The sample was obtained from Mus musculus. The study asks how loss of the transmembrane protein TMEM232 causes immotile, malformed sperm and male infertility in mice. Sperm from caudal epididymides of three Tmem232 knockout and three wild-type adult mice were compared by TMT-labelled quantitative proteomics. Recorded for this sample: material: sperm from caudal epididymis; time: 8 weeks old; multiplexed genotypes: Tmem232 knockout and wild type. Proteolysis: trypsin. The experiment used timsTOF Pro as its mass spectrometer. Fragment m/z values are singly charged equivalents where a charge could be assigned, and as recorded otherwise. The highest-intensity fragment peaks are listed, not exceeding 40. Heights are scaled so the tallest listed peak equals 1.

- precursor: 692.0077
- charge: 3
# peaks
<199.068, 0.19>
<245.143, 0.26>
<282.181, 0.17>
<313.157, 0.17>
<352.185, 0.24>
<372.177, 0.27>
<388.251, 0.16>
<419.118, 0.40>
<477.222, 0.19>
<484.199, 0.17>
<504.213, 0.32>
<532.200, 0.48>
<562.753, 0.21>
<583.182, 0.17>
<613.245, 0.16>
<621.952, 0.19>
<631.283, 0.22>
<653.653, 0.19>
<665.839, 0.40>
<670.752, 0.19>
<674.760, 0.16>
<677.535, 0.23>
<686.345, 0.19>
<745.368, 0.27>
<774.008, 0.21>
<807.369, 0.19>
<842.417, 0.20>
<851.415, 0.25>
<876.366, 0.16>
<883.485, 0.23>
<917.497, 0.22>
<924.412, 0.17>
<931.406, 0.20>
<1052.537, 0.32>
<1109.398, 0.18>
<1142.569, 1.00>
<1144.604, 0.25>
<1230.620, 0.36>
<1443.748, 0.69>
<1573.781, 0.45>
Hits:
1. VLC(+57.02)EELTSPEDQQELKR: 90%
Formula: C86H144N24O33S
Cleavages seen: 4 of 16
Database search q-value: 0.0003
Protein match: Nesprin-2 (Syne2, Q6ZWQ0)
Protein positions: 997-1013
Organism: Mus musculus
Neutral mass: 2073.001 Da
Fragment matches:
y9: 1142.569
y11++: 665.839
y12: 1443.748
y14++: 851.415
b5: 631.283
y14-H2O++: 842.417
precursor-NH3+++: 686.345
EEL internal: 372.177